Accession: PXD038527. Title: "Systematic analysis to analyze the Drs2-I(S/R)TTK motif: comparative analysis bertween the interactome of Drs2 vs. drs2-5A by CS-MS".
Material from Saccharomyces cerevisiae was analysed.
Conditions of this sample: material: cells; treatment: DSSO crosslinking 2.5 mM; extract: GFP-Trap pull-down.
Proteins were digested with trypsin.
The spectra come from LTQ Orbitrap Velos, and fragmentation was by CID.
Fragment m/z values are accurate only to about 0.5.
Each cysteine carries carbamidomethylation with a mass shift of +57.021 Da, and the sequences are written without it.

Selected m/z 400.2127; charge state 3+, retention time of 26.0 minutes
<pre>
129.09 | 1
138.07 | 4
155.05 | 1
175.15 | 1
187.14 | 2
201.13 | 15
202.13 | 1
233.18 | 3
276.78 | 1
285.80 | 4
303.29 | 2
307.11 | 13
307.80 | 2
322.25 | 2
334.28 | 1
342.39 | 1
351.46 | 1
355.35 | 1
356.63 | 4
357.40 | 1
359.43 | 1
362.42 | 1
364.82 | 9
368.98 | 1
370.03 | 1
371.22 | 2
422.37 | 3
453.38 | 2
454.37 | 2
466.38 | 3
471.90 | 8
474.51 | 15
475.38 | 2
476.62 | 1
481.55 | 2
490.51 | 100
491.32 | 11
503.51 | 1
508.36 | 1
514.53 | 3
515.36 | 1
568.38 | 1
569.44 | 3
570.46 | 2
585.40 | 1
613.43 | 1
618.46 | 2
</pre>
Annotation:
mz,ion
307.11,y4^2
364.82,y5^2
422.37,y6^2
466.38,y3
471.90,y7^2
Peptide call: QKVDDFYKR
Confidence in the match: 0.99
Other candidates: none
Modified residues: none | Formula: C54H83N15O16 | Error: +1.7 ppm | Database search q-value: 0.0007 | Source protein: Low-affinity phosphate transporter PHO90 (PHO90, P39535) | Protein positions: 148-156 | Organism: Saccharomyces cerevisiae | Precursor neutral mass: 1197.616 Da | Order not shown by the fragments: Q1-K2, Y7-R9